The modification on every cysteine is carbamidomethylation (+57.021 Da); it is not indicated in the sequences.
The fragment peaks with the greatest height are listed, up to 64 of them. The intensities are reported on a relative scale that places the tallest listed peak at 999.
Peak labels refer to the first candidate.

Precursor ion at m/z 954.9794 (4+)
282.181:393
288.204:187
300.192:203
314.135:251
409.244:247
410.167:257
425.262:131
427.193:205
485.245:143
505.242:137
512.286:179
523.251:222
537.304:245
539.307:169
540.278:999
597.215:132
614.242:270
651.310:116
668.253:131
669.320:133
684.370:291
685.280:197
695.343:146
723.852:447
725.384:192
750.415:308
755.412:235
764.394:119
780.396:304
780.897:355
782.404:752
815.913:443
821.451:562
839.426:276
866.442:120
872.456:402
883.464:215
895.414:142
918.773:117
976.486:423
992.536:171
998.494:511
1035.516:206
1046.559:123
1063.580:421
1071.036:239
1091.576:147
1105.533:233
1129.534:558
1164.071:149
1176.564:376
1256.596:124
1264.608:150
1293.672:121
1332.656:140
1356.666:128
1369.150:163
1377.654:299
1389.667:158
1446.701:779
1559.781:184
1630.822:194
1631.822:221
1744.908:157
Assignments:
282.181	int. PLA
288.204	y2
314.135	int. PES
425.262	y3
427.193	int. PGSAN
539.307	y4
540.278	int. PGSANL
614.242	int. PESNGE
651.310	b7-H2O
669.320	b7
695.343	y12²⁺
723.852	y13²⁺
725.384	y5
764.394	b8-H2O
780.396	y14²⁺
780.897	y14²⁺ isotope
782.404	b8
815.913	y15²⁺
839.426	y6
872.456	y16²⁺
918.773	y25³⁺
976.486	y7
992.536	b10
1035.516	y18²⁺
1046.559	b11-NH3
1063.580	b11
1071.036	y19²⁺
1105.533	y8
1164.071	y21²⁺
1176.564	y9
1264.608	y23²⁺
1332.656	y11
1369.150	y25-NH3²⁺
1377.654	y25²⁺
1389.667	y12
1446.701	y13
1559.781	y14
1630.822	y15
1631.822	y15 isotope
Peptide matches:
* LEPGSANLPLAPESNGEAYYLAIGGGVAEHNWNHIR | probable, 90%
Mods: none; Molecular formula: C170H254N48O53; Theoretical neutral mass: 3815.8656 Da; Error: +6.0 ppm; From protein: Sarcosine dehydrogenase, mitochondrial (sardh, A0A8C4NZ72); Position in protein: 623-658; Organism: Dicentrarchus labrax; Precursor neutral mass: 3815.888 Da; Residues the ladder does not order: L1-N7, P9-L10, P12-E13, S14-N15, G16-E17, G26-V27, I35-R36

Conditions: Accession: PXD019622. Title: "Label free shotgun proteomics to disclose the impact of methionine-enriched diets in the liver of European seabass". The sample was obtained from Dicentrarchus labrax. Sample details: material: liver; time: 85 days of feeding. For digestion, trypsin was used. The mass spectrometer used for acquisition was Q Exactive.